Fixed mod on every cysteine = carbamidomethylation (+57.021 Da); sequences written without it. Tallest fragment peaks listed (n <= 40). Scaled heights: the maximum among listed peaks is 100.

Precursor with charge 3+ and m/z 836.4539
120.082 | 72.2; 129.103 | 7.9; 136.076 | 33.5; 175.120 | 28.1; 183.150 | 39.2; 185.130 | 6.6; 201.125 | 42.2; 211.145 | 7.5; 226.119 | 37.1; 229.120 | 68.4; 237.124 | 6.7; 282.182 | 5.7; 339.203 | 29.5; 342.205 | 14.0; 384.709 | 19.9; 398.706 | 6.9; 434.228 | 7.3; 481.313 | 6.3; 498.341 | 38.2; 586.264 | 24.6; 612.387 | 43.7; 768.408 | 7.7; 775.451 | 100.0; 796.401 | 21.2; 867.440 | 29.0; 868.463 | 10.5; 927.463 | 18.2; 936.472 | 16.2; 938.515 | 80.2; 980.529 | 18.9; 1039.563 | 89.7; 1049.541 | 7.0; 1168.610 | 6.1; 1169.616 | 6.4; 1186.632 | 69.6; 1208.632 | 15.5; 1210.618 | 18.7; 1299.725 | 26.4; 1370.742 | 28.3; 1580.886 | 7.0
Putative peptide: EVIPQLSCPIALFTYYNPILR
Estimated confidence: 99%
Modified residues: only the fixed ones; Chemical formula: C118H183N27O31S; Theoretical neutral mass: 2506.3294 Da; Precursor mass error: +4.2 ppm; Cleavages seen: 12 of 20; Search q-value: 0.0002; Measured neutral mass: 2506.340 Da
Annotation:
120.082 | 72.2 <imm(F)>; 129.103 | 7.9 <?>; 136.076 | 33.5 <imm(Y)>; 175.120 | 28.1 <y1>; 183.150 | 39.2 <internal-IP-CO>; 185.130 | 6.6 <internal-IA>; 201.125 | 42.2 <a2>; 211.145 | 7.5 <internal-IP>; 226.119 | 37.1 <internal-PQ>; 229.120 | 68.4 <b2>; 237.124 | 6.7 <?>; 282.182 | 5.7 <internal-PIA>; 339.203 | 29.5 <internal-IPQ>; 342.205 | 14.0 <b3>; 384.709 | 19.9 <?>; 398.706 | 6.9 <?>; 434.228 | 7.3 <?>; 481.313 | 6.3 <y4-NH3>; 498.341 | 38.2 <y4>; 586.264 | 24.6 <?>; 612.387 | 43.7 <y5>; 768.408 | 7.7 <?>; 775.451 | 100.0 <y6>; 796.401 | 21.2 <?>; 867.440 | 29.0 <?>; 868.463 | 10.5 <?>; 927.463 | 18.2 <b8>; 936.472 | 16.2 <?>; 938.515 | 80.2 <y7>; 980.529 | 18.9 <?>; 1039.563 | 89.7 <y8>; 1049.541 | 7.0 <?>; 1168.610 | 6.1 <y9-H2O>; 1169.616 | 6.4 <y9-NH3>; 1186.632 | 69.6 <y9>; 1208.632 | 15.5 <b11>; 1210.618 | 18.7 <?>; 1299.725 | 26.4 <y10>; 1370.742 | 28.3 <y11>; 1580.886 | 7.0 <y13>

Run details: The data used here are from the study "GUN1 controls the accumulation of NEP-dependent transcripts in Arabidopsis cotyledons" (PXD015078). Source species: Arabidopsis thaliana. Conditions of this sample: strain: Col-0; genotype: wild type; material: seedlings (cotyledons); treatment: none (no lincomycin); time: 6 days after sowing; extract: soluble protein fraction. Proteins were cut into peptides with trypsin. Instrument for these spectra: Q Exactive.